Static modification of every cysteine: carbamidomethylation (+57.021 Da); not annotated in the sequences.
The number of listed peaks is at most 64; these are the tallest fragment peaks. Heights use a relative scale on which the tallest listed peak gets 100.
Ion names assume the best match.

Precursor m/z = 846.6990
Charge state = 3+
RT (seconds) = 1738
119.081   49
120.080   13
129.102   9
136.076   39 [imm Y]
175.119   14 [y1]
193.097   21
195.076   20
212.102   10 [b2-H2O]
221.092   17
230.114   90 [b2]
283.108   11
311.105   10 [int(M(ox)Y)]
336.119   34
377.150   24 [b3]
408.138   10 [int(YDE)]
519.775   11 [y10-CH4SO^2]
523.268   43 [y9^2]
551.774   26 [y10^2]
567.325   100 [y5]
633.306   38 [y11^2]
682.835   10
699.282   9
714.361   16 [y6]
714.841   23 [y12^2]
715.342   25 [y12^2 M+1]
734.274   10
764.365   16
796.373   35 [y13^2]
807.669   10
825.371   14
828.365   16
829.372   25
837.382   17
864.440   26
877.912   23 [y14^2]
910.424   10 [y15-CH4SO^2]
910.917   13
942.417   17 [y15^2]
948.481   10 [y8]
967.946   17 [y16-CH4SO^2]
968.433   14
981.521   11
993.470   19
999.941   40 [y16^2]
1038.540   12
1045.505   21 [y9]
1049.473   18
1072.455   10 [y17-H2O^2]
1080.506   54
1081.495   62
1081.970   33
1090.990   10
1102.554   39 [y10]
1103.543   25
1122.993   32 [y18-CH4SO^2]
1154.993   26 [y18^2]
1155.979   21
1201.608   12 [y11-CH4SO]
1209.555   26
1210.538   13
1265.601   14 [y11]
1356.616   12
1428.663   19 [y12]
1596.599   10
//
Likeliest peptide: TQM(ox)YDEYYYYGPPHM(ox)PPPTR, 99%
Modifications: oxidation on M3 and oxidation on M15 | Formula: C116H156N26O35S2 | Calculated mass: 2537.0668 Da | Error: +3.3 ppm | Matched intensity: 54% | Cleavages seen: 14 of 19 | Neutral mass: 2537.075 Da | Residues whose order the peaks leave open: T1-Q2, P13-H14, P16-T19
Probable second peptide in the scan: GYDFESETDTESIAK [z=2] - 221.092 (b2), 336.119 (b3), 993.470 (y9), 1080.506 (y10), 1209.555 (y11), 1356.616 (y12)

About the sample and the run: The sample analysed here came from Scophthalmus maximus. Recorded for this sample: material: liver lipid droplets; time: 48 hours post-injection; treatment: PBS injection (control). Protease: trypsin. Which instrument and fragmentation? Q Exactive HF and HCD.